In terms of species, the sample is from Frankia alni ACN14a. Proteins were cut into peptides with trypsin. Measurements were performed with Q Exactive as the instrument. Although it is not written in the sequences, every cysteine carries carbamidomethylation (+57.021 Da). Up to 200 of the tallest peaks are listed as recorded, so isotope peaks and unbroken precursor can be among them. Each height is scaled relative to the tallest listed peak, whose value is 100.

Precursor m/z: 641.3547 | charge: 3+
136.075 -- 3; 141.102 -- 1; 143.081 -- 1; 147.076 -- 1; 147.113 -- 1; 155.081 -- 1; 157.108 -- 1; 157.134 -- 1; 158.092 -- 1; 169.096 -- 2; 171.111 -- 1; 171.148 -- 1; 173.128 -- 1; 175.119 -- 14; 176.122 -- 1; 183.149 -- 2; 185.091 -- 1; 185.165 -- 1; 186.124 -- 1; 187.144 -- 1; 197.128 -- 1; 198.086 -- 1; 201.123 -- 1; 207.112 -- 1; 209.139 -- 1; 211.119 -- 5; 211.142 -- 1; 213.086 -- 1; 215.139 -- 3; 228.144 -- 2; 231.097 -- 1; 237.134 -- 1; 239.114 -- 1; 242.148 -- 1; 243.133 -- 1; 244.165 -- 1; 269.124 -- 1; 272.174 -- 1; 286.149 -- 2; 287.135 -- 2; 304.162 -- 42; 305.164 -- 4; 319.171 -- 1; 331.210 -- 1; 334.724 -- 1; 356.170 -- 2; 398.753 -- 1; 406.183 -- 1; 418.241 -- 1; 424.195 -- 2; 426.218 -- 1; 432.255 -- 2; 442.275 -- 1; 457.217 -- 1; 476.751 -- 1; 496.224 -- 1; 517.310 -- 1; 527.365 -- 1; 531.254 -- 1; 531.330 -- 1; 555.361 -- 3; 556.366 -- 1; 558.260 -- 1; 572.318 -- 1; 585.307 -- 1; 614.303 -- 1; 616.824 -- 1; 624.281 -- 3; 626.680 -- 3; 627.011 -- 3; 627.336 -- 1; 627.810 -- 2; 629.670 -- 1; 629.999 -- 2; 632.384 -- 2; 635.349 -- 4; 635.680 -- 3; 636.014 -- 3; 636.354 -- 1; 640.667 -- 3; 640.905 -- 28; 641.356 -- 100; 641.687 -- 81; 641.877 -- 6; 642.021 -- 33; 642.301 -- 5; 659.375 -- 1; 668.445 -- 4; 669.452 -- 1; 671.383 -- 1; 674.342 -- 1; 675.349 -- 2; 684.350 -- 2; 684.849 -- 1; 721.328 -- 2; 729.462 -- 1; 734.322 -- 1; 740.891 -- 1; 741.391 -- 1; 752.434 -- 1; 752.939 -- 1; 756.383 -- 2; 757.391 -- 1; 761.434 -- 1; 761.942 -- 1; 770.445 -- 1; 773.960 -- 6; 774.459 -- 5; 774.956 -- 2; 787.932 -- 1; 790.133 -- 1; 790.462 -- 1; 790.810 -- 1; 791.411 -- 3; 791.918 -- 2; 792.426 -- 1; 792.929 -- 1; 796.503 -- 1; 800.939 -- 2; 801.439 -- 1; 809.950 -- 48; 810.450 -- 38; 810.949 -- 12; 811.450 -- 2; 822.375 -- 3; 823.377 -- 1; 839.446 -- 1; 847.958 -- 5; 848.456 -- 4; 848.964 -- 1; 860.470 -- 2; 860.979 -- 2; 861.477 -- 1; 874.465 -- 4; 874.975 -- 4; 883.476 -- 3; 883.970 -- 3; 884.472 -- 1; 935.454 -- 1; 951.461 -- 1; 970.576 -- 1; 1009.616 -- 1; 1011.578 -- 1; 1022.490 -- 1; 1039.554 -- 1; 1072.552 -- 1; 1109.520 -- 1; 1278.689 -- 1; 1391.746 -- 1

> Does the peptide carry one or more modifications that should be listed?
No, nothing to report.

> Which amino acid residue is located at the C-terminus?
Residue: arginine (R).

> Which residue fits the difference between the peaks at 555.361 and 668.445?
The two peaks differ by 113.084; this matches leucine or isoleucine (L/I), residue mass 113.084.

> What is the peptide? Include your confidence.
1. ARLTLIQSSLTYRDER	high

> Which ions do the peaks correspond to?
136.075 -> imm(Y), 157.108 -> y1-18, 158.092 -> y1-17, 173.128 -> SL-28 internal, 175.119 -> y1, 176.122 -> y1 isotope, 187.144 -> LT-28 internal, 197.128 -> LT-18 internal, 201.123 -> SL internal, 211.119 -> b2-17, 215.139 -> LT internal, 228.144 -> b2, 242.148 -> IQ internal, 286.149 -> y2-18, 287.135 -> y2-17, 304.162 -> y2, 305.164 -> y2 isotope, 334.724 -> b6^2+, 398.753 -> b7^2+, 442.275 -> b4, 476.751 -> y7^2+, 527.365 -> a5, 555.361 -> b5, 556.366 -> b5 isotope, 558.260 -> y4-17, 627.810 -> y10^2+, 635.349 -> precursor-18^3+, 635.680 -> precursor-18^3+ isotope, 636.014 -> precursor-18^3+ 2nd isotope, 636.354 -> precursor-18^3+ 3rd isotope, 641.356 -> precursor^3+, 641.687 -> precursor^3+ isotope, 642.021 -> precursor^3+ 2nd isotope, 668.445 -> b6, 669.452 -> b6 isotope, 675.349 -> y11-18^2+, 684.350 -> y11^2+, 684.849 -> y11^2+ isotope, 721.328 -> y5-17, 740.891 -> y12^2+, 741.391 -> y12^2+ isotope, 752.434 -> b13^2+, 752.939 -> b13^2+ isotope, 791.411 -> y13^2+, 791.918 -> y13^2+ isotope, 792.426 -> y13^2+ 2nd isotope, 792.929 -> y13^2+ 3rd isotope, 796.503 -> b7, 800.939 -> b14-18^2+, 801.439 -> b14-18^2+ isotope, 809.950 -> b14^2+, 810.450 -> b14^2+ isotope, 810.949 -> b14^2+ 2nd isotope, 811.450 -> b14^2+ 3rd isotope, 822.375 -> y6-17, 823.377 -> y6-17 isotope, 839.446 -> y14-17^2+, 847.958 -> y14^2+, 848.456 -> y14^2+ isotope, 848.964 -> y14^2+ 2nd isotope, 874.465 -> b15^2+, 935.454 -> y7-17, 970.576 -> b9, 1022.490 -> y8-17, 1109.520 -> y9-17